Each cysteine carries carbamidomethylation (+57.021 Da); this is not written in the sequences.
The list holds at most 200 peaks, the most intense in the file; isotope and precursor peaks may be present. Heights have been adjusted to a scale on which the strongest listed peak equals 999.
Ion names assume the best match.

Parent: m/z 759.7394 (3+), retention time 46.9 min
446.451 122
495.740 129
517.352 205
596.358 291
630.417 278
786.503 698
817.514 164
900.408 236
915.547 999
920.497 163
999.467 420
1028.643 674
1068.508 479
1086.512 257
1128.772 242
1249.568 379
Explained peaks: 596.358 -> y10(2+); 630.417 -> y5; 786.503 -> y7; 900.408 -> b8; 915.547 -> y8; 999.467 -> b9; 1028.643 -> y9; 1068.508 -> b10-H2O; 1086.512 -> b10; 1249.568 -> b11
Match: (pyro)-QYPEKEAAVSYLEGVIEKLK (confidence 90%)
Calculated mass: 2276.1940 Da
Precursor error: +1.0 ppm
Cleavages seen: 7 of 19
Order not shown by the fragments: Q1-A8, G14-V15, I16-K20

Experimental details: The analysed material came from Arabidopsis thaliana. Digestion was done with trypsin. Instrument for these spectra: Q Exactive.